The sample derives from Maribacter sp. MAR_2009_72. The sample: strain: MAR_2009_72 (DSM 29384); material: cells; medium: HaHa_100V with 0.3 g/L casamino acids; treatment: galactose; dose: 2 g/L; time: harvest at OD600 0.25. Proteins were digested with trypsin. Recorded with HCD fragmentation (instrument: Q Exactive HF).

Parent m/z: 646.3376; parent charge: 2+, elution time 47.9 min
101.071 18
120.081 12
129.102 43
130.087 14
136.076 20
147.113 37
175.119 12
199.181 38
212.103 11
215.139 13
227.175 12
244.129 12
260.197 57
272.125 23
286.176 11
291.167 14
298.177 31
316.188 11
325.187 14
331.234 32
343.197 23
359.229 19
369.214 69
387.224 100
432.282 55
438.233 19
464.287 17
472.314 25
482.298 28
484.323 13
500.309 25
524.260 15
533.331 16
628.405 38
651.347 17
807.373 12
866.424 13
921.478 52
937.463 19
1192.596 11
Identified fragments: y1 147.113; y3 291.167; y4 438.233; y6 651.347; y9 921.478; y12 1192.596; b3 272.125; y1-H2O 129.102; y1-NH3 130.087; a3 244.129; imm(F) 120.081
Interpretation: VDGVGNVNVFGSK - firm
Modified residues: none
Monoisotopic mass: 1290.6568 Da
Precursor mass error: +3.0 ppm
Matched intensity: 25%
Cleavages seen: 7 of 12
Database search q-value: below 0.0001
From protein: Efflux RND transporter permease subunit (V1I91_16215, A0ABU7IYJ2)
Position in protein: 169-181
Stretches of unproven order: D2-G3, G5-V7, N8-V9, G11-S12